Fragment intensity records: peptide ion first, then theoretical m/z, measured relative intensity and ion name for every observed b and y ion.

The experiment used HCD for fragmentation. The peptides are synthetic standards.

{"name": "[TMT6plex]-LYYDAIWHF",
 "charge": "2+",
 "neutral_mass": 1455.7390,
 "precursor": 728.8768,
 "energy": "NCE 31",
 "mz_values": [968.529, 855.445, 166.086, 1154.608, 303.145, 784.408, 489.224, 646.337, 343.254, 506.318, 669.381, 673.346],
 "intensity_values": [100, 59, 56, 51, 47, 37, 11, 8, 6, 5, 4, 4],
 "ion": ["b6", "b5", "y1", "b7", "y2", "b4", "y3", "b8++", "b1", "b2", "b3", "y5"]}

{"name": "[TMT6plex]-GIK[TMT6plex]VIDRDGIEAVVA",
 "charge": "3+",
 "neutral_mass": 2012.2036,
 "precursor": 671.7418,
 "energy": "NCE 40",
 "mz_values": [827.998, 863.517, 864.017, 189.123, 542.860, 678.424, 763.477, 428.805, 485.347, 379.270, 706.935, 929.505, 287.192, 400.276, 913.051, 1084.713, 620.911, 601.356, 757.534, 856.602],
 "intensity_values": [100, 58, 48, 35, 29, 13, 13, 10, 10, 9, 9, 9, 7, 7, 7, 7, 4, 3, 3, 1],
 "ion": ["b11++", "b12++", "y14++", "y2", "b6++", "b8++", "b10++", "b4++", "b5++", "b3++", "b9++", "y9", "b1", "b2", "b13++", "b6", "b7++", "y6", "b3", "b4"]}

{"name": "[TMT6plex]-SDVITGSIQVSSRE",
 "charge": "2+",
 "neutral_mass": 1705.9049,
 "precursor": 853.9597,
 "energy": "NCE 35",
 "mz_values": [432.229, 531.298, 644.382, 1063.538, 1275.690, 889.483, 780.433, 1176.622, 962.490, 317.202, 745.429, 1130.625, 1002.567, 478.226, 802.451, 705.353, 1390.717, 577.294, 818.437, 1229.694, 391.194, 905.469, 304.162],
 "intensity_values": [100, 45, 35, 28, 25, 22, 21, 21, 19, 15, 15, 12, 10, 9, 8, 6, 6, 5, 5, 5, 4, 4, 3],
 "ion": ["b2", "b3", "b4", "y10", "y12", "b7", "b13++", "y11", "y9", "b1", "b5", "b9", "b8", "y4", "b6", "y6", "y13", "y5", "y7", "b10", "y3", "y8", "y2"]}

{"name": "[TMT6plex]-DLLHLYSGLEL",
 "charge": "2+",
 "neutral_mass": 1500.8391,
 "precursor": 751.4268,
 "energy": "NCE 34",
 "mz_values": [571.365, 411.258, 708.424, 564.816, 492.789, 345.197, 458.281, 821.508, 536.305, 621.358, 132.102, 261.145, 984.572, 1071.604, 1128.625],
 "intensity_values": [100, 94, 68, 57, 34, 28, 28, 23, 17, 13, 4, 4, 4, 2, 2],
 "ion": ["b3", "b5++", "b4", "b8++", "b6++", "b1", "b2", "b5", "b7++", "b9++", "y1", "y2", "b6", "b7", "b8"]}

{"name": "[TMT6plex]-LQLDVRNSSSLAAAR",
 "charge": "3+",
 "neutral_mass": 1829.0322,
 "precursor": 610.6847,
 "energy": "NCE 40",
 "mz_values": [566.315, 699.424, 175.119, 471.313, 876.453, 343.254, 665.370, 757.430, 762.410, 675.378, 584.397, 588.346, 721.912, 744.400, 388.230, 317.193, 501.314, 792.949, 828.468, 246.156, 516.781, 798.492, 477.800, 621.854, 623.829, 680.371],
 "intensity_values": [100, 63, 34, 21, 18, 16, 10, 10, 10, 9, 8, 8, 8, 8, 7, 4, 4, 4, 4, 3, 3, 3, 2, 2, 1, 1],
 "ion": ["y11++", "b4", "y1", "b2", "y9", "b1", "b10++", "b12++", "y8", "y7", "b3", "y6", "b11++", "y14++", "y4", "y3", "y5", "b13++", "b14++", "y2", "y10++", "b5", "b6++", "b9++", "y12++", "y13++"]}

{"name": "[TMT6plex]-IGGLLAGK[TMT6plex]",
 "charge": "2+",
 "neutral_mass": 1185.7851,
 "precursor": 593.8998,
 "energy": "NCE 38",
 "mz_values": [570.381, 376.276, 343.254, 683.465, 844.545, 504.334, 433.297, 617.418, 457.297, 754.502, 811.524],
 "intensity_values": [100, 40, 13, 10, 6, 4, 3, 3, 2, 2, 1],
 "ion": ["b4", "y1", "b1", "b5", "y7", "y3", "y2", "y4", "b3", "b6", "b7"]}

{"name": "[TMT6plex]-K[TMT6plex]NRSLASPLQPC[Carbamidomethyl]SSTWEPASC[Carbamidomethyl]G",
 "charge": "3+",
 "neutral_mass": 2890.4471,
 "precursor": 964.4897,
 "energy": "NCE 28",
 "mz_values": [491.192, 777.480, 1201.139, 323.102, 236.070, 713.451, 1136.617, 1043.578, 608.382, 620.234, 1338.509, 1285.183, 564.866, 906.022, 949.538, 993.054, 394.139, 1328.699, 806.314, 1215.757, 1553.953, 529.348, 587.428],
 "intensity_values": [100, 74, 49, 25, 19, 14, 13, 11, 9, 6, 6, 5, 4, 4, 4, 4, 3, 3, 2, 2, 2, 1, 1],
 "ion": ["y5", "b10++", "b17++", "y3", "y2", "b9++", "b16++", "b15++", "b7++", "y6", "y12", "b19++", "b6++", "b12++", "b13++", "b14++", "y4", "b20++", "y7", "b7", "b10", "b5++", "b1"]}

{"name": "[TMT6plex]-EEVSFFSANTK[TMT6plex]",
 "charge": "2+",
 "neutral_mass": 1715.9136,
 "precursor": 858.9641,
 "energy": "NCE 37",
 "mz_values": [488.255, 674.356, 359.213, 587.324, 376.276, 749.435, 821.424, 591.366, 968.493, 1130.604, 477.323, 896.504, 662.403, 1055.525, 1043.572, 1240.605, 1229.673, 1126.562, 1358.715, 1341.652],
 "intensity_values": [100, 53, 47, 46, 39, 39, 38, 32, 31, 31, 30, 27, 25, 22, 17, 14, 12, 9, 9, 7],
 "ion": ["b2", "b4", "b1", "b3", "y1", "y5", "b5", "y3", "b6", "y8", "y2", "y6", "y4", "b7", "y7", "b9", "y9", "b8", "y10", "b10"]}

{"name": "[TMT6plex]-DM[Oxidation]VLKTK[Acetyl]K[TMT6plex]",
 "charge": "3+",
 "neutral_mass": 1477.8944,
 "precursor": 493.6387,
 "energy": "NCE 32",
 "mz_values": [647.429, 376.276, 546.381, 591.301, 704.385, 324.218, 388.266, 775.524, 492.233, 467.267, 345.197, 832.480, 273.694, 444.808, 552.320, 567.860, 888.608],
 "intensity_values": [100, 85, 61, 52, 43, 38, 33, 22, 21, 14, 13, 11, 9, 8, 8, 7, 2],
 "ion": ["y3", "y1", "y2", "b3", "b4", "y3++", "y4++", "y4", "b2", "b6++", "b1", "b5", "y2++", "y5++", "b7++", "y7++", "y5"]}

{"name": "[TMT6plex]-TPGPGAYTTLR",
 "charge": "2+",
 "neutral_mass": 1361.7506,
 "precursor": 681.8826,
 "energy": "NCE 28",
 "mz_values": [331.218, 1032.547, 175.119, 516.777],
 "intensity_values": [100, 78, 11, 11],
 "ion": ["b1", "y10", "y1", "y10++"]}

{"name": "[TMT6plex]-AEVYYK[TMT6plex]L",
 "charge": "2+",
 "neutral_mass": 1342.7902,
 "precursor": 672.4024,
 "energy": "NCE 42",
 "mz_values": [430.250, 529.318, 301.207, 692.382, 489.360, 652.423, 815.486, 132.102, 855.445, 914.555, 606.855, 1043.597],
 "intensity_values": [100, 56, 37, 37, 24, 18, 15, 13, 11, 5, 4, 3],
 "ion": ["b2", "b3", "b1", "b4", "y2", "y3", "y4", "y1", "b5", "y5", "b6++", "y6"]}

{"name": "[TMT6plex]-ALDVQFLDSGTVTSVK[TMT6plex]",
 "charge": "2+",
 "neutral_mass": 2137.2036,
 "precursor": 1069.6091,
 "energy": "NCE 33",
 "mz_values": [529.318, 376.276, 756.445, 1007.593, 1131.625, 301.207, 628.387, 663.424, 903.514, 562.376, 1235.704, 414.291, 1016.598, 1122.620, 475.344, 1382.773, 920.561, 1609.900, 762.492, 1510.831, 1218.657, 1376.726, 1475.794],
 "intensity_values": [100, 50, 50, 42, 37, 29, 29, 28, 27, 21, 20, 18, 18, 18, 16, 16, 14, 11, 9, 9, 4, 4, 3],
 "ion": ["b3", "y1", "b5", "y8", "b8", "b1", "b4", "y4", "b6", "y3", "y10", "b2", "b7", "y9", "y2", "y11", "y7", "y13", "y5", "y12", "b9", "b11", "b12"]}

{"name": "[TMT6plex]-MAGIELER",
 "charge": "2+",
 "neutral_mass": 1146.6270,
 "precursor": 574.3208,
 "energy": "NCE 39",
 "mz_values": [175.119, 731.396, 489.269, 602.353, 417.246, 361.211, 787.431, 432.248, 844.480, 973.523, 716.394, 304.162, 546.288, 659.372],
 "intensity_values": [100, 48, 28, 28, 27, 26, 16, 13, 12, 11, 8, 5, 3, 2],
 "ion": ["y1", "b5", "b3", "b4", "y3", "b1", "y7", "b2", "b6", "b7", "y6", "y2", "y4", "y5"]}